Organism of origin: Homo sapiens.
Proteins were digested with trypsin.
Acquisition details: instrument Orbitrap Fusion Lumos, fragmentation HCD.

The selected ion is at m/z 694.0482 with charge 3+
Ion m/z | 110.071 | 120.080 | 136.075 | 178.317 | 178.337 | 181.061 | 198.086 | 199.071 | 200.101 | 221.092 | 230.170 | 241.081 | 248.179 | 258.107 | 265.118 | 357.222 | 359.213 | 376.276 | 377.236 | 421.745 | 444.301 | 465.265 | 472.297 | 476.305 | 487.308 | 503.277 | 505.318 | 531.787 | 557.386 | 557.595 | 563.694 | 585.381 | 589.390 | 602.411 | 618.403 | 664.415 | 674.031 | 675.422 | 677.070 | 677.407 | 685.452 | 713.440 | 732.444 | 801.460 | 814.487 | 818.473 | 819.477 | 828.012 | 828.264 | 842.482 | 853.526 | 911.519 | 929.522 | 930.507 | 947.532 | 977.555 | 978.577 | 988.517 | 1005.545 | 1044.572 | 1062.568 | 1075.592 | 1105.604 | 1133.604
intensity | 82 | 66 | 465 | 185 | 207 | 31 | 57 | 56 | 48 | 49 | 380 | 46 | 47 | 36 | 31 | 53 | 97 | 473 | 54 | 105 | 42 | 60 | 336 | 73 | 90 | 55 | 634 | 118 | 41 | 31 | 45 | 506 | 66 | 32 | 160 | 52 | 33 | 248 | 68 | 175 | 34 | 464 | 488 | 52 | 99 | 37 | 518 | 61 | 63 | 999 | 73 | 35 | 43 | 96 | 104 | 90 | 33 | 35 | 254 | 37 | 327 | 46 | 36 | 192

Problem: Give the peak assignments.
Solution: 376.276 is y1+ +K(+229.16); 505.318 is y2+ +E; 618.403 is y3+ +L; 675.422 is y4+ +G; 732.444 is y5+ +G; 819.477 is y6+ +S; 947.532 is y7+ +Q; 1075.592 is y9+ +GA; 359.213 is b1+ +(+229.16)-E; 472.297 is b2+ +L; 585.381 is b3+ +I; 713.440 is b4+ +Q; 842.482 is b5+ +E; 1005.545 is b6+ +Y; 1062.568 is b7+ +G; 1133.604 is b8+ +A; 487.308 is y2-H2O+; 801.460 is y6-H2O+; 929.522 is y7-H2O+; 930.507 is y7-NH3+; 465.265 is y7-H2O++; 988.517 is b6-NH3+; 444.301 is a2+; 557.386 is a3+; 814.487 is a5+; 977.555 is a6+; 1105.604 is a8+; 200.101 is int(AQ); 221.092 is int(YG); 258.107 is int(QE); 136.075 is immonium Y; 230.170 is cleaved tag

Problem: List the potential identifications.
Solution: {"(+229.16)-ELIQEYGAQSGGLEK(+229.16)": "99%"}

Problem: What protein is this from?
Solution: Epiplakin (EPPK1, P58107), residues 1812 to 1826.

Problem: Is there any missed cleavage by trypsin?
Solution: No, none.